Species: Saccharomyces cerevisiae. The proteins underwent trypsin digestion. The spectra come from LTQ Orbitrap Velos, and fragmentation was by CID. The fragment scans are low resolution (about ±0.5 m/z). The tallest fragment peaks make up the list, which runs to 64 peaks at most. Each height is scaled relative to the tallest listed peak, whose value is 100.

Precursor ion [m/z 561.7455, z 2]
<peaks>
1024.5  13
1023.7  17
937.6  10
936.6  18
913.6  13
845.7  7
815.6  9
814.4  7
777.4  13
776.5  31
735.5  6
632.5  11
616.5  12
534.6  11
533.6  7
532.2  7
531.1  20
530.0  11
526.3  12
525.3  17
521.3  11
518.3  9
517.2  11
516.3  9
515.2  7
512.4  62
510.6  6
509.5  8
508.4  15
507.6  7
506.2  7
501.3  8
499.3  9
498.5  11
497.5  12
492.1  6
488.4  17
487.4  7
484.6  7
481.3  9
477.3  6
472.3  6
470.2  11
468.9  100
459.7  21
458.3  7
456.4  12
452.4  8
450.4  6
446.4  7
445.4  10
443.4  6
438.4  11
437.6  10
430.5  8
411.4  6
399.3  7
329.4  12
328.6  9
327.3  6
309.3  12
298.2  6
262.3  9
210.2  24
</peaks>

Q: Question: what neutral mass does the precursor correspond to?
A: Neutral mass: 1121.476 Da; formula: (m/z − 1.00728) × 2.

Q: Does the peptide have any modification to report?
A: Yes, record carbamidomethylation on C3, carbamidomethylation on C4, carbamidomethylation on C5 and a heavy SILAC label on K9.

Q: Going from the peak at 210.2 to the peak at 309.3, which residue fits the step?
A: Peak-to-peak difference 99.1; matches valine (V), residue mass 99.1.

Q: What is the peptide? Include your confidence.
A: {"VSC(+57.02)C(+57.02)C(+57.02)FVGK(+6.02)": "very high"}

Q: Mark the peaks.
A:
468.9 → y7²⁺
512.4 → y8²⁺
776.5 → y6
210.2 → y2
936.6 → y7
1023.7 → y8
777.4 → y6 M+1
1024.5 → y8 M+1
913.6 → b7
329.4 → b3-H2O
456.4 → y4
309.3 → y3
616.5 → y5
937.6 → y7 M+1
814.4 → b6

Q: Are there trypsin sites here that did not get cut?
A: None.

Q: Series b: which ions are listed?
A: b6 and b7.